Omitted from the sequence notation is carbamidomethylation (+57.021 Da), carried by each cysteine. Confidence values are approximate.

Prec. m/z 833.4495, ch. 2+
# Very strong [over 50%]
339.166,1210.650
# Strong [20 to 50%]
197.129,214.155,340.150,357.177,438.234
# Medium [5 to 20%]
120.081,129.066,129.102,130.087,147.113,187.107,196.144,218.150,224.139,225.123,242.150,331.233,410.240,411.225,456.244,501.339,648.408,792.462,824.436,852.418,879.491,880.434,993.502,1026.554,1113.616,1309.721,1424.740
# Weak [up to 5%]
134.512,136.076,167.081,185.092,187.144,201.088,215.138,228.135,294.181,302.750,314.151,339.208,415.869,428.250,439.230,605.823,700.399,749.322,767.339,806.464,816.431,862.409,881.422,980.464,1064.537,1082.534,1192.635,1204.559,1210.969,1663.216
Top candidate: QIDVPSFSGSFGILAK
Confidence in the match: 0.99
Mods: none | Formula: C77H120N18O23 | Theoretical neutral mass: 1664.8774 Da | Bonds covered: 11 of 15 | Source protein: ATP synthase F(1) complex subunit delta, mitochondrial (ATPsyndelta, Q9W2X6) | Species: Drosophila melanogaster | Observed mass: 1664.884 Da | Stretches of unproven order: Q1-I2, P5-S6, G9-S10, G12-I13
Peak identities: imm. F (120.081) | y(1)-H2O (129.102) | y(1)-NH3 (130.087) | y(1) (147.113) | internal PS-H2O (167.081) | internal PS (185.092) | internal VP (197.129) | a(2) (214.155) | y(2) (218.150) | b(2)-H2O (224.139) | b(2)-NH3 (225.123) | b(2) (242.150) | y(3) (331.233) | b(3)-H2O (339.166) | b(3)-NH3 (340.150) | b(3) (357.177) | a(4) (428.250) | b(4)-H2O (438.234) | b(4) (456.244) | y(5) (501.339) | y(12)++ (605.823) | y(6) (648.408) | y(8) (792.462) | precursor-H2O++ (824.436) | y(9) (879.491) | y(10) (1026.554) | y(12)-H2O (1192.635) | b(12)-H2O (1204.559) | y(12) (1210.650) | y(13) (1309.721) | y(14) (1424.740)

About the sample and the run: This sample is of Drosophila melanogaster origin. Sample conditions: material: flight muscle. Digestion enzyme: trypsin. Mass spectrometer Q Exactive HF, fragmentation HCD.